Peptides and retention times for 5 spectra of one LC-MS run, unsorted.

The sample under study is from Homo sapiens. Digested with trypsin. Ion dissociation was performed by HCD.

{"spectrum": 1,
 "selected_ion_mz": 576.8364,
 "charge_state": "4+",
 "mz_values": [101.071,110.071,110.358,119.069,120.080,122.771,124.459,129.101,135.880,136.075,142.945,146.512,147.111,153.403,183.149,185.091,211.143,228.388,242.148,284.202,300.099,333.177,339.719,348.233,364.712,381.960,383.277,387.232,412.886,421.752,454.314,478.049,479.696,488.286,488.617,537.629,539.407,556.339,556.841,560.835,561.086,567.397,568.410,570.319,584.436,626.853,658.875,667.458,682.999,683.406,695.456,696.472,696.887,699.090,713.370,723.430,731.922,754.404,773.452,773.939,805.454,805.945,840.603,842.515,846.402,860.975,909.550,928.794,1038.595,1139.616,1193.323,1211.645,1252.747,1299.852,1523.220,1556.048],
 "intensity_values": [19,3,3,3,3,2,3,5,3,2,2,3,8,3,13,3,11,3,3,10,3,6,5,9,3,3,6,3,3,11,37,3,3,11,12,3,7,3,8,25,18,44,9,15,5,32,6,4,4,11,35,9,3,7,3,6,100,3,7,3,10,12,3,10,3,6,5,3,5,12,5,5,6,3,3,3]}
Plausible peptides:
1) RLIALQM(ox)PLLTEGIRIHGEK (99%)
Annotation: imm. Q at 101.071 | imm. H at 110.071 | y1-H2O at 129.101 | y1 at 147.111 | int(PL-CO) at 183.149 | int(PL) at 211.143 | int(LQ) at 242.148 | b5^2+ at 284.202 | y3 at 333.177 | b6-NH3^2+ at 339.719 | b6^2+ at 348.233 | b3 at 383.277 | b7^2+ at 421.752 | b4 at 454.314 | y13^3+ at 488.286 | y13^3+ 13C at 488.617 | a5 at 539.407 | precursor-CH4SO^4+ at 560.835 | precursor-CH4SO^4+ 13C at 561.086 | b5 at 567.397 | y10^2+ at 570.319 | y11^2+ at 626.853 | a6 at 667.458 | y12^2+ at 683.406 | b6 at 695.456 | y13^2+ at 731.922 | b16-NH3^2+ at 909.550 | y10 at 1139.616
Eluted at 41.9 min

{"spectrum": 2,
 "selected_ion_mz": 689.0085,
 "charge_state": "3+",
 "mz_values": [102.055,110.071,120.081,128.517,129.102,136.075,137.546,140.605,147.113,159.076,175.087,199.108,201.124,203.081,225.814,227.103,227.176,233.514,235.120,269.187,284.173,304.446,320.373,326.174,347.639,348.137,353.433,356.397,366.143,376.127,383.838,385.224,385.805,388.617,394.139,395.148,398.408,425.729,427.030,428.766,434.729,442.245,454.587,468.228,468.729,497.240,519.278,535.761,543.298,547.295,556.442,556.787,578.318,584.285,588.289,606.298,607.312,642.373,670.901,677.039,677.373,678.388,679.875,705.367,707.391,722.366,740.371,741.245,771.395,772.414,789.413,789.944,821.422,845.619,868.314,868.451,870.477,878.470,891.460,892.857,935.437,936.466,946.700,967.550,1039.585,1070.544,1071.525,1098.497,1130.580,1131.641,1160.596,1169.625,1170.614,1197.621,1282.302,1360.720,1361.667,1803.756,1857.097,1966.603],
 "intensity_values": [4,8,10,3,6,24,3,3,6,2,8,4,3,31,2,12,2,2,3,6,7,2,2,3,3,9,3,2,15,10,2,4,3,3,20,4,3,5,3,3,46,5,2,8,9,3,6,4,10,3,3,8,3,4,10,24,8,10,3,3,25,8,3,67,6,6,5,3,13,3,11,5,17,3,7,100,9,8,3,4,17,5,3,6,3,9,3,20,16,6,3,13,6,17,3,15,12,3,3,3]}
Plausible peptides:
1) (carb)-N(deam)RTFSVWYVPEVTGTHK (99%)
Annotation: imm. E at 102.055 | imm. H at 110.071 | imm. F at 120.081 | y1-H2O at 129.102 | imm. Y at 136.075 | y1 at 147.113 | y2 at 284.173 | int(VPE) at 326.174 | y3 at 385.224 | y8-H2O^2+ at 425.729 | y8^2+ at 434.729 | y4 at 442.245 | b7^2+ at 468.228 | b7^2+ 13C at 468.729 | y5 at 543.298 | y10-H2O^2+ at 556.787 | y7 at 771.395 | y8 at 868.451 | b7 at 935.437 | b8 at 1098.497 | y10 at 1130.580
Eluted at 40.6 min

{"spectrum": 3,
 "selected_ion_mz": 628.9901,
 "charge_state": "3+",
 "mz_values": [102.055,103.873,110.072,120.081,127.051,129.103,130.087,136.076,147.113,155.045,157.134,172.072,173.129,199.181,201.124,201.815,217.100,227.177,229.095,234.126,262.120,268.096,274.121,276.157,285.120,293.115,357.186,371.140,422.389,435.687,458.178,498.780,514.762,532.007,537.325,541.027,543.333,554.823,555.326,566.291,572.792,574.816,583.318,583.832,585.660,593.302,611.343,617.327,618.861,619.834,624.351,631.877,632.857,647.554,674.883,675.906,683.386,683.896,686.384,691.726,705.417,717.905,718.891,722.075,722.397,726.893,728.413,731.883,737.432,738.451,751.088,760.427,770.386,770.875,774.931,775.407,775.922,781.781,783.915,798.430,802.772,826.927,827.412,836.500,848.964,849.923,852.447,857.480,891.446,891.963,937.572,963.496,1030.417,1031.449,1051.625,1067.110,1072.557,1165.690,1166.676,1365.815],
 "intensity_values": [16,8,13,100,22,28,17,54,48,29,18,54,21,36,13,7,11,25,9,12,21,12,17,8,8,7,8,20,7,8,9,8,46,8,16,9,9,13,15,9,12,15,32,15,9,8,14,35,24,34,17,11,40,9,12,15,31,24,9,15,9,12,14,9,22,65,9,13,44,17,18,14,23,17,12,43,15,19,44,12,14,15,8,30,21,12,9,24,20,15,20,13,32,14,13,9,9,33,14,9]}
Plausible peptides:
1) GNFNSTVNNTVTVRSFK (99%)
Annotation: imm. F at 120.081 | y1-H2O at 129.103 | y1-NH3 at 130.087 | y1 at 147.113 | b2-NH3 at 155.045 | b2 at 172.072 | y10^2+ at 583.318 | y11^2+ at 632.857 | y12^2+ at 683.386 | y13^2+ at 726.893 | y6 at 737.432 | y14-NH3^2+ at 775.407 | y14^2+ at 783.915 | y7 at 836.500 | b10-H2O at 1031.449
Eluted at 33.4 min

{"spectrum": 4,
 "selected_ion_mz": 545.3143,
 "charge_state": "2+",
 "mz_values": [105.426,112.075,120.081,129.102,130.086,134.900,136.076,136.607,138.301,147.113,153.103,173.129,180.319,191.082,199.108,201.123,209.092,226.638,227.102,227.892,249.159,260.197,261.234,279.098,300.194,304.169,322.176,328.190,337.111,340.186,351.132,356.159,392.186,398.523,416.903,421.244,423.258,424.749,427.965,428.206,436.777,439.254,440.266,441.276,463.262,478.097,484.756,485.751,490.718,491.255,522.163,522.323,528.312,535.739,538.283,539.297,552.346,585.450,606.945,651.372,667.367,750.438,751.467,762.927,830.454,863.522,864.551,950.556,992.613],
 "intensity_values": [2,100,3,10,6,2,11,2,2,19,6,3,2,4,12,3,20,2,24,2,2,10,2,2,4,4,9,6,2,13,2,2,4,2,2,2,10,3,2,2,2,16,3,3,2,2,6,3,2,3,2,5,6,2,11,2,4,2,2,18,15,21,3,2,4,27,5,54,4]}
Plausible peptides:
1) (ac)-PSLVIDYLK (99%)
Annotation: a1 at 112.075 | y1-H2O at 129.102 | y1-NH3 at 130.086 | imm. Y at 136.076 | y1 at 147.113 | int(SL-CO) at 173.129 | a2 at 199.108 | int(SL) at 201.123 | b2-H2O at 209.092 | b2 at 227.102 | y2 at 260.197 | int(DY) at 279.098 | int(SLV) at 300.194 | b3-H2O at 322.176 | b3 at 340.186 | b4-H2O at 421.244 | y3 at 423.258 | b4 at 439.254 | y4 at 538.283 | y5 at 651.372 | b6 at 667.367 | y6 at 750.438 | y7 at 863.522 | y8 at 950.556
Eluted at 52.5 min

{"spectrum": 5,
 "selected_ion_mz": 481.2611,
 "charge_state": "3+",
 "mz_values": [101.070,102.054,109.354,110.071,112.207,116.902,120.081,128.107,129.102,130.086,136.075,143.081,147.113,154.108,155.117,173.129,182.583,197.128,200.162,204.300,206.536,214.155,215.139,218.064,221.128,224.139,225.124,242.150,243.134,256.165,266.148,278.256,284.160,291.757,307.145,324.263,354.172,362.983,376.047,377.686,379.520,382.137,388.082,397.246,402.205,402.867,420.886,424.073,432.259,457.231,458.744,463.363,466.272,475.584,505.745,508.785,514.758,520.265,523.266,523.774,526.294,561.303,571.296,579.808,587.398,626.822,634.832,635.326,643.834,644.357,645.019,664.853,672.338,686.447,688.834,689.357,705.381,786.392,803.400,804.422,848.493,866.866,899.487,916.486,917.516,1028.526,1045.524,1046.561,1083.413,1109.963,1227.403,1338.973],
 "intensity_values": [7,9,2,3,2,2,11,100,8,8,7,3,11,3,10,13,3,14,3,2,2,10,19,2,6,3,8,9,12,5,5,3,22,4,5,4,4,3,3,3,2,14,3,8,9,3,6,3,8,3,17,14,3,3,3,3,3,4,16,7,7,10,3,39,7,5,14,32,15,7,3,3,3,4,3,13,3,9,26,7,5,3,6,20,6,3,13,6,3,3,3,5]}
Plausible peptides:
1) (ac)-LQLELNQEREK (99%)
Annotation: imm. Q at 101.070 | imm. E at 102.054 | a1 at 128.107 | y1-H2O at 129.102 | y1-NH3 at 130.086 | y1 at 147.113 | int(QL-CO) at 214.155 | int(LE-CO) at 215.139 | int(LE-H2O) at 225.124 | int(QL) at 242.150 | int(LE) at 243.134 | a2 at 256.165 | b2-H2O at 266.148 | b2 at 284.160 | b3 at 397.246 | y6^2+ at 402.205 | y3 at 432.259 | y7^2+ at 458.744 | precursor-NH3^3+ at 475.584 | y8-NH3^2+ at 514.758 | y8^2+ at 523.266 | b4 at 526.294 | y4 at 561.303 | y9-NH3^2+ at 571.296 | y9^2+ at 579.808 | y10-H2O^2+ at 634.832 | y10-NH3^2+ at 635.326 | y10^2+ at 643.834 | y5-NH3 at 672.338 | y5 at 689.357 | y6 at 803.400 | y7 at 916.486 | y8 at 1045.524
Eluted at 36.5 min